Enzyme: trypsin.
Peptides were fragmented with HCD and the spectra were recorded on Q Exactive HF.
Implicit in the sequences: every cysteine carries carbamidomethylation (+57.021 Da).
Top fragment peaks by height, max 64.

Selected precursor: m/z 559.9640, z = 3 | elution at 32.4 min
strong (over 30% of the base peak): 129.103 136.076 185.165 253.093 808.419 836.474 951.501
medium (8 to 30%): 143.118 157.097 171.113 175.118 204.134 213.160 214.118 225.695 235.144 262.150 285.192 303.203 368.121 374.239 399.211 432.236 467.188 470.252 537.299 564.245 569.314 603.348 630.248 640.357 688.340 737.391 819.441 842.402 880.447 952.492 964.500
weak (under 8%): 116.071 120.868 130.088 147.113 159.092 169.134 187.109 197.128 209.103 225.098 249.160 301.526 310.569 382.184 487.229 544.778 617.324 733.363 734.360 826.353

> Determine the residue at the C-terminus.
Arginine, i.e. R.

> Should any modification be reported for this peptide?
The answer is no.

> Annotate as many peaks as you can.
y1 +R (175.118) | y2 +S (262.150) | y3 +H (399.211) | y4 +A (470.252) | y5 +V (569.314) | y6 +A (640.357) | y8 +PV (836.474) | y9 +D (951.501) | y10++ +H (544.778) | y13++ +YVD (733.363) | b2 +VL (213.160) | b7 (842.402) | y3-NH3 (382.184) | y8-NH3 (819.441) | a2 (185.165) | int VA-CO (143.118) | int PV-CO (169.134) | int VA (171.113) | int PV (197.128) | int AH (209.103) | int HS (225.098) | int DH (253.093) | int DHD (368.121) | int VDHD (467.188) | immonium Y (136.076)

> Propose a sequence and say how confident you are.
VLYVDHDPVAVAHSR (99%)

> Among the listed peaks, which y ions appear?
y1, y2, y3, y4, y5, y6, y8, y9, y10 and y13.